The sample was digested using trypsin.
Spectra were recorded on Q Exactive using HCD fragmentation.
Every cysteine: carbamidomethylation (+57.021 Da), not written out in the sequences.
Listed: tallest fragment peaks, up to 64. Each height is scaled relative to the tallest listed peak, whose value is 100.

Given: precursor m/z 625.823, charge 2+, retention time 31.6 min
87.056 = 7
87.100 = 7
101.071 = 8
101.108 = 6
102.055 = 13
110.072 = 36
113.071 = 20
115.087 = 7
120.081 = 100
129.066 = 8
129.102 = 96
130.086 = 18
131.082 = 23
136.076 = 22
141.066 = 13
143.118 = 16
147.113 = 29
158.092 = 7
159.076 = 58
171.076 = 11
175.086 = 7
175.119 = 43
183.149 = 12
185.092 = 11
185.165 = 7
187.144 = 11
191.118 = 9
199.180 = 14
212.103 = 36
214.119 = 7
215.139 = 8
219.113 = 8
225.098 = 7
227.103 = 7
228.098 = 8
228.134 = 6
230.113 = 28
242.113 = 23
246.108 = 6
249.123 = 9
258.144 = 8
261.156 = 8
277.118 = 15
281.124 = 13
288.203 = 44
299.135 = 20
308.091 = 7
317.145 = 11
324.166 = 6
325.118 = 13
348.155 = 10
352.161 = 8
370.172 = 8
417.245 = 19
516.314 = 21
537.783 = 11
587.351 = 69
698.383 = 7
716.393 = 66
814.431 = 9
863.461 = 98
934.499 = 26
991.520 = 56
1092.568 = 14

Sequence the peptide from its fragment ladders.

The precursor m/z of 625.823 at charge 2+ translates to a neutral mass of 1249.631 Da.

y series, C-terminal end first, starting from the mass of water plus a proton (19.018):
y1 175.119: +156.101 = R
y2 288.203: +113.084 = L/I
y3 417.245: +129.042 = E
y4 516.314: +99.069 = V
y5 587.351: +71.037 = A
y6 716.393: +129.042 = E
y7 863.461: +147.068 = F
y8 934.499: +71.038 = A
y9 991.520: +57.021 = G
y10 1092.568: +101.048 = T
Mass difference, last y ion to MH+: 158.07 = a gap consistent with A + S, or G + T

b ladder (N-terminus first), start = proton (1.007):
b2 159.076: +158.069 = a gap consistent with A + S, or G + T
b4 317.145: +158.069 = a gap consistent with A + S, or G + T

These steps get as far as (158.069 Da)TGAFEAVELR, leaving the gaps open. Mass does not tell L from I, so L stands for either.

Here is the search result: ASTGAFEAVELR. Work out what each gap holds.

- AS: calculated 158.069, observed 158.069
Peptide mass: 1249.630 Da (calculated).

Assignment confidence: very high
Ion assignments: 175.12 -> y1, 288.20 -> y2, 417.25 -> y3, 516.31 -> y4, 587.35 -> y5, 716.39 -> y6, 863.46 -> y7, 934.50 -> y8, 991.52 -> y9, 1092.57 -> y10, 159.08 -> b2, 317.15 -> b4, 158.09 -> y1-NH3, 698.38 -> y6-H2O, 537.78 -> y10-H2O²⁺, 141.07 -> b2-H2O, 242.11 -> b3-H2O, 299.14 -> b4-H2O, 370.17 -> b5-H2O, 131.08 -> a2, 101.07 -> int GA-CO, 129.07 -> int GA, 191.12 -> int AF-CO, 212.10 -> int TGA-H2O, 219.11 -> int AF, 228.10 -> int STG-H2O, 230.11 -> int TGA, 246.11 -> int STG, 249.12 -> int FE-CO, 277.12 -> int FE, 348.16 -> int AFE, 102.06 -> immonium E, 120.08 -> immonium F